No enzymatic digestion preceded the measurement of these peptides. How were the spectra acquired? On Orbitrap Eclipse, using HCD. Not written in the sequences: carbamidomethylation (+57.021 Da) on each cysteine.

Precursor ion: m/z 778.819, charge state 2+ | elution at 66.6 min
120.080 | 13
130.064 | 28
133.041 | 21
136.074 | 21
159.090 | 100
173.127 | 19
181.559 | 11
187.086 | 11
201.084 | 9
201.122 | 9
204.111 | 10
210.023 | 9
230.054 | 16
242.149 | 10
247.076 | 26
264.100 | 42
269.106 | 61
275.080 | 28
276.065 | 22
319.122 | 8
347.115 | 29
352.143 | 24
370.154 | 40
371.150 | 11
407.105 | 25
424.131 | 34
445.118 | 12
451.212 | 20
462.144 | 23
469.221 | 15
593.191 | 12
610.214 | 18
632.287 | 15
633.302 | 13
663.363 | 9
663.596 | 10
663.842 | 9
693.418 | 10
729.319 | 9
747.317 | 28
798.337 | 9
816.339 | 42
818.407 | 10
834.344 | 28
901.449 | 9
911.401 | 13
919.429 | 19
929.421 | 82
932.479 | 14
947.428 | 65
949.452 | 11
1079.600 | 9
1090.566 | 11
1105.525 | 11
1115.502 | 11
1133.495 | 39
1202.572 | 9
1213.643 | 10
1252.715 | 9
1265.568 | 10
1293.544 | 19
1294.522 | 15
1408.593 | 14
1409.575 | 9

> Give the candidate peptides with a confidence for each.
MHTVYDSIWCNM - almost certain, 99%

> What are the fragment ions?
136.074 imm Y
159.090 imm W
173.127 internal TV-CO
201.122 internal TV
247.076 y2-NH3+
264.100 y2+
269.106 b2+
275.080 internal CN
319.122 internal WC-CO
347.115 internal WC
352.143 b3-H2O+
370.154 b3+
407.105 y3-NH3+
424.131 y3+
451.212 b4-H2O+
469.221 b4+
593.191 y4-NH3+
610.214 y4+
632.287 b5+
747.317 b6+
816.339 b7-H2O+
834.344 b7+
919.429 a8+
929.421 b8-H2O+
947.428 b8+
1115.502 b9-H2O+
1133.495 b9+
1293.544 b10+

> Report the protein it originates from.
Mammaglobin-B (SCGB2A1, O75556), residues 81 to 92.